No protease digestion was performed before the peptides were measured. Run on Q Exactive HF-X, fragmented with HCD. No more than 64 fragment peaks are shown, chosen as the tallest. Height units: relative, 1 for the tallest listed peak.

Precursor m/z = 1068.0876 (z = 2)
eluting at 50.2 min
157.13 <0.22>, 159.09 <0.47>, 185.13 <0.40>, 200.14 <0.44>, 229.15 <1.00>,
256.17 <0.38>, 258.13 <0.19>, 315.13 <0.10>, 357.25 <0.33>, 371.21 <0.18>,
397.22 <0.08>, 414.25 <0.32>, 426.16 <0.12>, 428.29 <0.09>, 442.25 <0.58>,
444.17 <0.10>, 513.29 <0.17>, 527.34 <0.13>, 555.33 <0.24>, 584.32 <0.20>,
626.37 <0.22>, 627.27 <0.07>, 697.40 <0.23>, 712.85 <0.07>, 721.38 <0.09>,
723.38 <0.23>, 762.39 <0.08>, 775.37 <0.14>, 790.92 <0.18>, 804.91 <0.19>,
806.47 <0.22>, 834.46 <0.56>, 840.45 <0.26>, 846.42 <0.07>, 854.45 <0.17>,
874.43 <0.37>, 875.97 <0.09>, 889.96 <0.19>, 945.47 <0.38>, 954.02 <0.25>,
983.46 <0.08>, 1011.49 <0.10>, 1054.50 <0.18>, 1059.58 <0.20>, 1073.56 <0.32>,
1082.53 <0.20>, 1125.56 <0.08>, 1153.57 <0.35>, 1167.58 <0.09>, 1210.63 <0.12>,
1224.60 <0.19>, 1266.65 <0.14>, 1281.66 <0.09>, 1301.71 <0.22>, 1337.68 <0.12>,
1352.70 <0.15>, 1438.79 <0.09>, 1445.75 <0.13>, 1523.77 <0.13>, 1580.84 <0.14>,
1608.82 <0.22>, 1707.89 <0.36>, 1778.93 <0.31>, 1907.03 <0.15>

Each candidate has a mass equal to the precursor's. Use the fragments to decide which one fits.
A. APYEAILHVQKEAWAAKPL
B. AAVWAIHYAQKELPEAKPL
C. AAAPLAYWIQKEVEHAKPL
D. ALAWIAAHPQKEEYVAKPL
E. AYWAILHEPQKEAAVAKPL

Option D, ALAWIAAHPQKEEYVAKPL. The number of matched b and y ions is 9 for A, 9 for B, 9 for C, 23 for D and 12 for E.

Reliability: firm
Peak annotations:
157.13	a2
159.09	immonium W
185.13	b2
200.14	int AK
229.15	y2
256.17	b3
258.13	int AW
357.25	y3
371.21	int LAW
414.25	a4
428.29	y4
442.25	b4
527.34	a5
555.33	b5
626.37	b6
697.40	b7
723.38	b13(2+)
775.37	int PQKEEY
804.91	b14(2+)
806.47	a8
834.46	b8
854.45	b15(2+)
889.96	b16(2+)
954.02	b17(2+)
1059.58	b10
1301.71	y11
1445.75	b13
1580.84	y14
1608.82	b14
1707.89	b15
1778.93	b16
1907.03	b17